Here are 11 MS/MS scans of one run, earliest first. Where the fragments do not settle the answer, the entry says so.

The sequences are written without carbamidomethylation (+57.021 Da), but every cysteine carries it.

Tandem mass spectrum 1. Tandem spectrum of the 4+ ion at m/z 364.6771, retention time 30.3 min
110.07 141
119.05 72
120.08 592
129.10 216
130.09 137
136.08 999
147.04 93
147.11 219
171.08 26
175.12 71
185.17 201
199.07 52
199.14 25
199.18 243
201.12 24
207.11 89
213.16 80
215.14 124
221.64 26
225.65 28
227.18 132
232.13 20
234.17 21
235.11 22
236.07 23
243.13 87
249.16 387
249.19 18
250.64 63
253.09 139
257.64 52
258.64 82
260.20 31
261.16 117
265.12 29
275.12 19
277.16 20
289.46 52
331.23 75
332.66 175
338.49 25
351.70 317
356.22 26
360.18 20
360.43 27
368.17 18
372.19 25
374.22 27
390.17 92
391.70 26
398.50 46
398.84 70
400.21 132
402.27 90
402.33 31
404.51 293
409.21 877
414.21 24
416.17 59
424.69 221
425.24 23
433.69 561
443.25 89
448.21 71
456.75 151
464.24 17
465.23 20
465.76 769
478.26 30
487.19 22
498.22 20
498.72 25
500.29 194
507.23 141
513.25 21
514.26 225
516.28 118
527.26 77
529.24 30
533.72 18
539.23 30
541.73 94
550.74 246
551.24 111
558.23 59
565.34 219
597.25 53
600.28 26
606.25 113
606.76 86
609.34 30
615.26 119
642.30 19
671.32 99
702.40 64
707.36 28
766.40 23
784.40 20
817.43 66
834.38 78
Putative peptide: LLQ[Deamidated]SFSDHHENK
Match confidence: secure, 99%
Alternative assignments: none
Chemical formula: C63H94N18O22; Calculated mass: 1454.6790 Da; Precursor error: +0.2 ppm; Share of listed intensity explained: 34%; Residues the ladder does not order: H9-E10
Fragment ions:
y1+: 147.11
y2+: 261.16
y4+: 527.26
y5++: 332.66
y6++: 390.17
y7++: 433.69
y7+++: 289.46
y8++: 507.23
y8+++: 338.49
y9++: 550.74
y10++: 615.26
y11+++: 448.21
b2+: 227.18
b3+: 356.22
b4+: 443.25
y1-H2O+: 129.10
y1-NH3+: 130.09
y3-H2O+: 372.19
y7-H2O++: 424.69
y8-H2O++: 498.22
y9-H2O++: 541.73
b4-H2O+: 425.24
a2+: 199.18
prec-H2O++++: 360.18
prec-NH3++++: 360.43
int FSDH: 487.19
imm. H: 110.07
imm. F: 120.08
y8-H2O++ 13C: 498.72

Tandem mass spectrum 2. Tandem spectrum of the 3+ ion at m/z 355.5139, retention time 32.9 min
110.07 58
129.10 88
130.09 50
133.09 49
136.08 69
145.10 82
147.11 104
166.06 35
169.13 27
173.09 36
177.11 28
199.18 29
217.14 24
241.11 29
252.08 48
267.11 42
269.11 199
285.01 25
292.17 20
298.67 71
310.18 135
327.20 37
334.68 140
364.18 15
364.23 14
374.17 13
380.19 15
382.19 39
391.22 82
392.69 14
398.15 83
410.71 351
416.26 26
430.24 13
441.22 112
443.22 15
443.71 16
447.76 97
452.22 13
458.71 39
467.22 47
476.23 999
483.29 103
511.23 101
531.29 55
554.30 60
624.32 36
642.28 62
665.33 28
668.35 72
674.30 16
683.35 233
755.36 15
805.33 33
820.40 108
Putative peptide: IMHEIMYK
Match confidence: secure, 99%
Alternative assignments: none
Chemical formula: C48H77N11O12S2; Calculated mass: 1063.5195 Da; Precursor error: +0.4 ppm; Share of listed intensity explained: 70%; Residues the ladder does not order: none
Fragment ions:
y1+: 147.11
y2+: 310.18
y3+: 441.22
y4+: 554.30
y5+: 683.35
y6+: 820.40
y6++: 410.71
y7++: 476.23
b3+: 382.19
b4+: 511.23
b5+: 624.32
b6+: 755.36
y1-H2O+: 129.10
y1-NH3+: 130.09
y2-H2O+: 292.17
y5-H2O+: 665.33
y7-H2O++: 467.22
b3-H2O+: 364.18
a2+: 217.14
int MH-CO: 241.11
int MH: 269.11
int EIM: 374.17
int HEI: 380.19
int MHE: 398.15
imm. H: 110.07
imm. Y: 136.08

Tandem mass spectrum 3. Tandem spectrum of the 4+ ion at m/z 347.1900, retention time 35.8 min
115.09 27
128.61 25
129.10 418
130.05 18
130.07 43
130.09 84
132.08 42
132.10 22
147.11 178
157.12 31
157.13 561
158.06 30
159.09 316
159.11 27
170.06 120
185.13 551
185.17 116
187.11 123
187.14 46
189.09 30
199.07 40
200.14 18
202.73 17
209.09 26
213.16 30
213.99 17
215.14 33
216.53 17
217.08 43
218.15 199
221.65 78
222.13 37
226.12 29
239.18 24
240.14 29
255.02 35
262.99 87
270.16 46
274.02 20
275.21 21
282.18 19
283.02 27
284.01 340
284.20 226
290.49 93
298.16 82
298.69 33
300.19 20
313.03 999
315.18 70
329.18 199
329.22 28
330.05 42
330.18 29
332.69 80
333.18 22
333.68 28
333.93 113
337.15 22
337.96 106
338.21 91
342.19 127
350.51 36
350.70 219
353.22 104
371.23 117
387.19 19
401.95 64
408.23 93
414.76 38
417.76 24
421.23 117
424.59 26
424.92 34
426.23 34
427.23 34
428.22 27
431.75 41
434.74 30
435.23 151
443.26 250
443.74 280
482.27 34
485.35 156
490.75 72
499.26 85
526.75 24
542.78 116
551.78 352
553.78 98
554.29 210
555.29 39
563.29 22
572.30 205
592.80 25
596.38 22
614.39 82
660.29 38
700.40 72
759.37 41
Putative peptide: ALVSEWKEPQAK
Match confidence: secure, 99%
Alternative assignments: none
Chemical formula: C63H100N16O19; Calculated mass: 1384.7351 Da; Precursor error: -3.0 ppm; Share of listed intensity explained: 57%; Residues the ladder does not order: A1-L2, P9-Q10
Fragment ions:
y1+: 147.11
y2+: 218.15
y4+: 443.26
y4++: 222.13
y5+: 572.30
y6+: 700.40
y6++: 350.70
y7++: 443.74
y9++: 551.78
b2+: 185.13
b3+: 284.20
b4+: 371.23
y1-H2O+: 129.10
y1-NH3+: 130.09
y2-H2O+: 200.14
y3-NH3+: 329.18
y5-H2O+: 554.29
y6-NH3++: 342.19
y7-H2O++: 434.74
y7-NH3++: 435.23
y8-H2O++: 499.26
y9-H2O++: 542.78
y10-NH3++: 592.80
b4-H2O+: 353.22
b5-H2O+: 482.27
a2+: 157.13
int VS-CO: 159.11
int LV-CO: 185.17
int VS: 187.11
int SE-CO: 189.09
int SE-H2O: 199.07
int LV: 213.16
int SE: 217.08
int PQ: 226.12
int WK: 315.18
imm. W: 159.09

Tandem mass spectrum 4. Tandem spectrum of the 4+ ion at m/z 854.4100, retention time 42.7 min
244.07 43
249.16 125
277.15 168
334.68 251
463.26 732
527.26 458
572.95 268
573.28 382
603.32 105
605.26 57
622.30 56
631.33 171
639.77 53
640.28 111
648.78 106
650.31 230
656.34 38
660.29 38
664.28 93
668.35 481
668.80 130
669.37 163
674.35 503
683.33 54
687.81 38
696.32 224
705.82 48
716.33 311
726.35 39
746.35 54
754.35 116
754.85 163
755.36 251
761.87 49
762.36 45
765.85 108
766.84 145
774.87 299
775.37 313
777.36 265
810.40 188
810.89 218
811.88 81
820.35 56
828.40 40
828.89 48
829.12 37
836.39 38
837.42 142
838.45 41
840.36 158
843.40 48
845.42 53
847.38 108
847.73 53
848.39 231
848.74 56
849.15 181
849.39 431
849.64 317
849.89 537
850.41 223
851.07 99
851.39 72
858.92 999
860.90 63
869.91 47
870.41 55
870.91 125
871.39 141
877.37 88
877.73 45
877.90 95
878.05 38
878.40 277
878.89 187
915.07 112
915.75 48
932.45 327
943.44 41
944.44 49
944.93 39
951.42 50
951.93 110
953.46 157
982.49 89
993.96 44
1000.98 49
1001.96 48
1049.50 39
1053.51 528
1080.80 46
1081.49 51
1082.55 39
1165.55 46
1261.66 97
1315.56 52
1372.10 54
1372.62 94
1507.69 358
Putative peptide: [Carbamyl]-VANEESEHNQASIVFPPPGASEENGLPHTSAR
Match confidence: uncertain, 60%
Alternative assignments: anything else - uncertain, 40%
Fragment ions:
y6+: 668.35
y6++: 334.68
y8+: 838.45
y15++: 761.87
y16++: 810.40
y17++: 858.92
y17+++: 572.95
y18++: 932.45
b15++: 849.89
y17-NH3++: 850.41
y17+++ 13C: 573.28
y16++ 13C: 810.89

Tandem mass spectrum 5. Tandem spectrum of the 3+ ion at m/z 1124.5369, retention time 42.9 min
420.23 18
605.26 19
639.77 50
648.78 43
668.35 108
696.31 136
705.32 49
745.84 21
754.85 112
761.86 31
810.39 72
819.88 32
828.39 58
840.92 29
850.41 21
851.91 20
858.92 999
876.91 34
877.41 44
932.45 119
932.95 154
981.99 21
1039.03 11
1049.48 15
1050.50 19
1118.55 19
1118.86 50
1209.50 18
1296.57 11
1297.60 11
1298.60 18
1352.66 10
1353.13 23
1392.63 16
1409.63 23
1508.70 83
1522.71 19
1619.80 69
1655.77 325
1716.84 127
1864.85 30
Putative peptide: VANEESEHNQASIVFPPPGASEENGLPHTSAR
Match confidence: probable, 90%
Alternative assignments: none
Chemical formula: C143H219N43O52; Calculated mass: 3370.5814 Da; Precursor error: +2.2 ppm; Share of listed intensity explained: 93%; Residues the ladder does not order: V1-A11, P18-A20, S21-L26, P27-R32
Fragment ions:
y6+: 668.35
y12+: 1297.60
y15+: 1522.71
y15++: 761.86
y16+: 1619.80
y16++: 810.39
y17+: 1716.84
y17++: 858.92
y18++: 932.45
y19++: 981.99
b11+: 1209.50
b11++: 605.26
b12++: 648.78
b13+: 1409.63
b13++: 705.32
b14+: 1508.70
b14++: 754.85
b15+: 1655.77
b15++: 828.39
b16++: 876.91
y17-NH3++: 850.41
b12-H2O++: 639.77
b13-H2O++: 696.31
b14-H2O++: 745.84
b15-NH3++: 819.88
b27-NH3++: 1392.63
prec-NH3+++: 1118.86
int PPPGA: 420.23
b16++ 13C: 877.41
y18++ 13C: 932.95

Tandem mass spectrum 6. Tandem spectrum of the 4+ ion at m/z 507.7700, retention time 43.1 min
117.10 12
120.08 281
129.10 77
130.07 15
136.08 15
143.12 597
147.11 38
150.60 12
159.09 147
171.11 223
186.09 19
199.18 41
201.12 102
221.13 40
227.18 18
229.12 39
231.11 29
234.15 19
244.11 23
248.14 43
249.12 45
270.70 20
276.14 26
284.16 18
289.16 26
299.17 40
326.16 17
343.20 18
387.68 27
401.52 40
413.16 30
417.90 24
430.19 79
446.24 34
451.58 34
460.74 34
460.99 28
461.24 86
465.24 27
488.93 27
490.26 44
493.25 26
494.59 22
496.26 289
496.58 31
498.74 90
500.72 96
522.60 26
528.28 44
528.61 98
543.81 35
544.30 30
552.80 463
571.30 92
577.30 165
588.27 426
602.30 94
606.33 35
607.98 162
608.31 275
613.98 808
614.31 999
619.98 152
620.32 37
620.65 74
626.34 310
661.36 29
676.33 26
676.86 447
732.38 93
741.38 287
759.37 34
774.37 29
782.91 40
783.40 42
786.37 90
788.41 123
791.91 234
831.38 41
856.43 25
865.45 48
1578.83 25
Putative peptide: AVQFTETFLTERDKQSK
Match confidence: probable, 90%
Alternative assignments: none
Chemical formula: C89H142N24O30; Calculated mass: 2027.0324 Da; Precursor error: +9.1 ppm; Share of listed intensity explained: 48%; Residues the ladder does not order: A1-V2, T10-Q15
Fragment ions:
y1+: 147.11
y2+: 234.15
y8++: 496.26
y9++: 552.80
y10++: 626.34
y10+++: 417.90
y11++: 676.86
y11+++: 451.58
y12++: 741.38
y12+++: 494.59
y13++: 791.91
y13+++: 528.28
y14++: 865.45
y14+++: 577.30
y15+++: 619.98
y15++++: 465.24
b2+: 171.11
b3+: 299.17
b4+: 446.24
b6+: 676.33
y1-H2O+: 129.10
y9-NH3++: 544.30
y12-H2O++: 732.38
y13-H2O++: 782.91
y13-NH3++: 783.40
y14-H2O++: 856.43
b7-H2O+: 759.37
a2+: 143.12
int FT-CO: 221.13
int FT-H2O: 231.11
int QF-CO: 248.14
int FT: 249.12
int QF: 276.14
imm. F: 120.08

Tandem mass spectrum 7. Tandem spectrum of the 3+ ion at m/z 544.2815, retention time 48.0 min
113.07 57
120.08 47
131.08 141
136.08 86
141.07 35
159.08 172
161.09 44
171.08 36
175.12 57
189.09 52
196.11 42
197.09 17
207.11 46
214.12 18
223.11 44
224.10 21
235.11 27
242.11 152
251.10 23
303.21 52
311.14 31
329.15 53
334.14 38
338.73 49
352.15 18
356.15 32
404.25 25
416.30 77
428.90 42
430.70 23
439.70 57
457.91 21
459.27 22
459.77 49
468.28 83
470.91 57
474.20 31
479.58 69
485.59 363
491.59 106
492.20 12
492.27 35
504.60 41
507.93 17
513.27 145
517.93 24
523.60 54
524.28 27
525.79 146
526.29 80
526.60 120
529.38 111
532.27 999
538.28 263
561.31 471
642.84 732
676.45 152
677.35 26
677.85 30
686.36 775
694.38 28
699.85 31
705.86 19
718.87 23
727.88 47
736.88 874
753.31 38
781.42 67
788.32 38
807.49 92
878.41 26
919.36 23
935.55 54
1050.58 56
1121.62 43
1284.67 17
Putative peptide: GTTSYADQMFLLKR
Match confidence: secure, 99%
Alternative assignments: none
Chemical formula: C72H115N19O22S; Calculated mass: 1629.8185 Da; Precursor error: +2.6 ppm; Share of listed intensity explained: 66%; Residues the ladder does not order: G1-T2
Fragment ions:
y1+: 175.12
y2+: 303.21
y3+: 416.30
y4+: 529.38
y5+: 676.45
y5++: 338.73
y6+: 807.49
y6++: 404.25
y7+: 935.55
y7++: 468.28
y8+: 1050.58
y8++: 525.79
y9+: 1121.62
y9++: 561.31
y10++: 642.84
y11++: 686.36
y11+++: 457.91
y12++: 736.88
y12+++: 491.59
b2+: 159.08
y7-NH3++: 459.77
y11-H2O++: 677.35
y11-NH3++: 677.85
y12-H2O++: 727.88
b2-H2O+: 141.07
b3-H2O+: 242.11
b4-H2O+: 329.15
a2+: 131.08
prec-H2O+++: 538.28
int TS-CO: 161.09
int TS-H2O: 171.08
int TS: 189.09
int YA-CO: 207.11
int SY-CO: 223.11
int YA: 235.11
int SY: 251.10
int TSY-H2O: 334.14
int TSY: 352.15
imm. F: 120.08
imm. Y: 136.08

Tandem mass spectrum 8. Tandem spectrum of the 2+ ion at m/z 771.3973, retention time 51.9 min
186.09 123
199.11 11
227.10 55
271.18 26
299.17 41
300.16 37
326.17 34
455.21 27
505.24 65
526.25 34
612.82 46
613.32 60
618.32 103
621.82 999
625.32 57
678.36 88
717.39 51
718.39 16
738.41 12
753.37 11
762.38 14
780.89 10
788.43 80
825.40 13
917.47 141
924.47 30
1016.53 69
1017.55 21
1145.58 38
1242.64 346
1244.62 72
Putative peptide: AN[Deamidated]IPEVEAVLNTDR
Match confidence: secure, 99%
Alternative assignments: none
Chemical formula: C65H108N18O25; Calculated mass: 1540.7733 Da; Precursor error: +4.4 ppm; Share of listed intensity explained: 87%; Residues the ladder does not order: A1-N2, N11-R14
Fragment ions:
y4+: 505.24
y5+: 618.32
y6+: 717.39
y7+: 788.43
y8+: 917.47
y9+: 1016.53
y10+: 1145.58
y11+: 1242.64
y11++: 621.82
y12++: 678.36
b3+: 300.16
b5+: 526.25
b6+: 625.32
b8+: 825.40
b9+: 924.47
y11-H2O++: 612.82
y11-NH3++: 613.32
int PE-CO: 199.11
int PE: 227.10
int N[Deamidated]IP: 326.17
int N[Deamidated]IPE: 455.21

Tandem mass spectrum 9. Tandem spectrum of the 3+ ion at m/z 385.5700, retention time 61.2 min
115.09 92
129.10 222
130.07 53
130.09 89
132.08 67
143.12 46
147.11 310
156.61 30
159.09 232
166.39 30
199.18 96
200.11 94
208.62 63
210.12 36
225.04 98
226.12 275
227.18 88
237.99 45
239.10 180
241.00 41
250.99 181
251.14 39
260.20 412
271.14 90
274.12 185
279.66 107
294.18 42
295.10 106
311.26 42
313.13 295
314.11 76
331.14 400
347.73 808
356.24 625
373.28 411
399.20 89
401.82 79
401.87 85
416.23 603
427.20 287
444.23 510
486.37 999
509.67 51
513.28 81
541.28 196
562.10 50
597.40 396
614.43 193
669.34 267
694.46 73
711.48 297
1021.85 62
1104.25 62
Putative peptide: WSGIPQLLLK
Match confidence: secure, 99%
Alternative assignments: none
Chemical formula: C56H91N13O13; Calculated mass: 1153.6859 Da; Precursor error: +1.9 ppm; Share of listed intensity explained: 78%; Residues the ladder does not order: W1-S2
Fragment ions:
y1+: 147.11
y2+: 260.20
y3+: 373.28
y4+: 486.37
y5+: 614.43
y6+: 711.48
y6++: 356.24
b2+: 274.12
b3+: 331.14
b4+: 444.23
b5+: 541.28
b6+: 669.34
y1-H2O+: 129.10
y1-NH3+: 130.09
y5-NH3+: 597.40
y6-NH3+: 694.46
y6-NH3++: 347.73
b3-H2O+: 313.13
a4+: 416.23
a5+: 513.28
int LL-CO: 199.18
int PQ: 226.12
int LL: 227.18
imm. W: 159.09

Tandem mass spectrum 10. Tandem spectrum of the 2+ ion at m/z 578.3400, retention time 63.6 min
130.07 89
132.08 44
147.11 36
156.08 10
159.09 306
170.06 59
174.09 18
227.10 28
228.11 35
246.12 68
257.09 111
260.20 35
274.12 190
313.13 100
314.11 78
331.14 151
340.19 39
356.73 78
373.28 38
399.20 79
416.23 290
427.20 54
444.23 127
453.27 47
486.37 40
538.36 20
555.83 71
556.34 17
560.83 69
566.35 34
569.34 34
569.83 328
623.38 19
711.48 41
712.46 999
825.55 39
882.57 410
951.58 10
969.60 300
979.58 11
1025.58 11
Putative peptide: WSGIPQ[Deamidated]LLLK
Match confidence: probable, 90%
Alternative assignments: none
Chemical formula: C56H90N12O14; Calculated mass: 1154.6699 Da; Precursor error: -3.9 ppm; Share of listed intensity explained: 81%; Residues the ladder does not order: P5-Q6
Fragment ions:
y1+: 147.11
y2+: 260.20
y3+: 373.28
y4+: 486.37
y6+: 712.46
y6++: 356.73
y7+: 825.55
y8+: 882.57
y9+: 969.60
b2+: 274.12
b3+: 331.14
b4+: 444.23
b3-H2O+: 313.13
a2+: 246.12
a4+: 416.23
prec-H2O++: 569.34
prec-NH3++: 569.83
int PQ[Deamidated]: 227.10
int IPQ[Deamidated]: 340.19
int IPQ[Deamidated]L: 453.27
imm. W: 159.09

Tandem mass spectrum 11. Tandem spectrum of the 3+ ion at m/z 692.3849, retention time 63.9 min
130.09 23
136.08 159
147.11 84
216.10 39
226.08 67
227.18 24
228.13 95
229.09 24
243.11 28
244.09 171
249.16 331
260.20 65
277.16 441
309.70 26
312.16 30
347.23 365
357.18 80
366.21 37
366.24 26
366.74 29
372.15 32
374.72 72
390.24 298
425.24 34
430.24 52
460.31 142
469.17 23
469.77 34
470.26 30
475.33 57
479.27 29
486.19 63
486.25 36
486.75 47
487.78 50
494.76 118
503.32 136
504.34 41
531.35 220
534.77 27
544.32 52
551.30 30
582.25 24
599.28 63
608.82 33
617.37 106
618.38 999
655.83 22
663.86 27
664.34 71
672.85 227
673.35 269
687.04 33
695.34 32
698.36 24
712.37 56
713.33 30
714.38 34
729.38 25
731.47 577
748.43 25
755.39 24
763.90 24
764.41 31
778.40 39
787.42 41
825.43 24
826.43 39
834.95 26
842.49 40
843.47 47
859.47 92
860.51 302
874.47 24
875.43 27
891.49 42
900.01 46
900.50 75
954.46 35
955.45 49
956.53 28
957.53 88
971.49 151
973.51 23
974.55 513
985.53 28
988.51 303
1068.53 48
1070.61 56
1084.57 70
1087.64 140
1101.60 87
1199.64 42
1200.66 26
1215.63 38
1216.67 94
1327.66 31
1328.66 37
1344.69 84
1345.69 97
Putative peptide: YLLLNNQELNELSAISLK
Match confidence: secure, 99%
Alternative assignments: none
Chemical formula: C93H155N23O30; Calculated mass: 2074.1310 Da; Precursor error: +0.9 ppm; Share of listed intensity explained: 77%; Residues the ladder does not order: N6-Q7
Fragment ions:
y1+: 147.11
y2+: 260.20
y3+: 347.23
y4+: 460.31
y5+: 531.35
y6+: 618.38
y6++: 309.70
y7+: 731.47
y7++: 366.24
y8+: 860.51
y9+: 974.55
y9++: 487.78
y10+: 1087.64
y10++: 544.32
y11+: 1216.67
y15++: 843.47
y16++: 900.01
y17++: 956.53
b2+: 277.16
b3+: 390.24
b4+: 503.32
b5+: 617.37
b7+: 859.47
b8+: 988.51
b9+: 1101.60
b10+: 1215.63
b11+: 1344.69
y1-NH3+: 130.09
y8-H2O+: 842.49
y9-NH3+: 957.53
y9-NH3++: 479.27
y10-NH3+: 1070.61
y11-NH3+: 1199.64
y12-H2O++: 663.86
y14-NH3++: 778.40
y15-NH3++: 834.95
y16-NH3++: 891.49
b6-NH3+: 714.38
b8-NH3+: 971.49
b9-NH3+: 1084.57
b11-NH3+: 1327.66
a2+: 249.16
a4+: 475.33
int NE-CO: 216.10
int NE-H2O: 226.08
int LL: 227.18
int LN: 228.13
int NN: 229.09
int NQ: 243.11
int NE: 244.09
int NQE: 372.15
int LNEL: 470.26
imm. Y: 136.08
b11-NH3+ 13C: 1328.66
b11+ 13C: 1345.69

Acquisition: Biological source: Homo sapiens. Proteins were cut into peptides with trypsin. MS2 fragmentation method: HCD.